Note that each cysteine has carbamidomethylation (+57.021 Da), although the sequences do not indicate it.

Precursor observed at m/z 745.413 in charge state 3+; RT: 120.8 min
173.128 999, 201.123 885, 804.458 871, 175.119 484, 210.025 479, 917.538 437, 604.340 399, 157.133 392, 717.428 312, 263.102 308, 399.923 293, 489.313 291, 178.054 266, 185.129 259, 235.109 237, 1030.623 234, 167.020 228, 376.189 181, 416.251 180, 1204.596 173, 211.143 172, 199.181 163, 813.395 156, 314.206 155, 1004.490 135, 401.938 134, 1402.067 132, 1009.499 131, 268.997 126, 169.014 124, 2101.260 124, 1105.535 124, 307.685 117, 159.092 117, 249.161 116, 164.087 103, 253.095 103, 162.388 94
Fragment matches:
175.119 → y1
489.313 → y4
604.340 → y5
717.428 → y6
804.458 → y7
917.538 → y8
1030.623 → y9
201.123 → b2
314.206 → b3
1105.535 → b11
1204.596 → b12
173.128 → a2
Best hit: SLLSTSDKADSVLLSLDVSKR (high)
Chemical formula: C95H168N26O35; Intensity explained: 52%; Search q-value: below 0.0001; Protein: Pentacotripeptide-repeat region of PRORP domain-containing protein (LtaPh_2423600, A0A640KJ81); Residues the ladder does not order: S1-L2, S4-S11, V18-K20

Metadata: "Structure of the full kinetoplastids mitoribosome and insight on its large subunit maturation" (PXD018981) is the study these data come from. Organisms in this study: Leishmania tarentolae and Trypanosoma cruzi cruzi. Proteins were proteolysed with trypsin. Peptides were fragmented with HCD and the spectra were recorded on Q Exactive.